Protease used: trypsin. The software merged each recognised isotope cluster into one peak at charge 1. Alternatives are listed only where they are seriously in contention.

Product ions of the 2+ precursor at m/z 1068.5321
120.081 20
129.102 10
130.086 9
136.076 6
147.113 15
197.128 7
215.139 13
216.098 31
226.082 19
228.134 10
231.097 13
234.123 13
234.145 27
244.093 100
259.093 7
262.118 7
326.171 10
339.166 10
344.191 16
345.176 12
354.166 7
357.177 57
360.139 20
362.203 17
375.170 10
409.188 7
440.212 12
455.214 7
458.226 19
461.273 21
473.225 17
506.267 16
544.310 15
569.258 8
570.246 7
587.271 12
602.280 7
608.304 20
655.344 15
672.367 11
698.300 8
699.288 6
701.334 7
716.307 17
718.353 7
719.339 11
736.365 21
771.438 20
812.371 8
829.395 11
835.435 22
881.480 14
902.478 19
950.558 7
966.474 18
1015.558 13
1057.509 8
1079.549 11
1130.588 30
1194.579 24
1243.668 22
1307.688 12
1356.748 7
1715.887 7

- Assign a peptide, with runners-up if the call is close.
  NEITEELLDLMVQM[Oxidation]VQSK [firm]

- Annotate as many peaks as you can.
  - y1, 147.113
- y2, 234.145
- y3, 362.203
- y4, 461.273
- y5, 608.304
- y6, 736.365
- y7, 835.435
- y8, 966.474
- y9, 1079.549
- y10, 1194.579
- b2, 244.093
- b3, 357.177
- b4, 458.226
- b5, 587.271
- b6, 716.307
- b7, 829.395
- b9, 1057.509
- y1-H2O, 129.102
- y1-NH3, 130.086
- y3-H2O, 344.191
- y3-NH3, 345.176
- y5-CH4SO, 544.310
- y6-CH4SO, 672.367
- y6-H2O, 718.353
- y6-NH3, 719.339
- y7-CH4SO, 771.438
- y8-CH4SO, 902.478
- y9-CH4SO, 1015.558
- y10-CH4SO, 1130.588
- y11-CH4SO, 1243.668
- y12-CH4SO, 1356.748
- y15-CH4SO, 1715.887
- b2-H2O, 226.082
- b3-H2O, 339.166
- b4-H2O, 440.212
- b5-H2O, 569.258
- b5-NH3, 570.246
- b6-H2O, 698.300
- b6-NH3, 699.288
- b7-NH3, 812.371
- a2, 216.098
- internal-IT-H2O, 197.128
- internal-IT, 215.139
- internal-VQ, 228.134
- internal-TE, 231.097
- internal-EE, 259.093
- internal-TEE, 360.139
- internal-VQM[Oxidation], 375.170
- internal-EITE, 473.225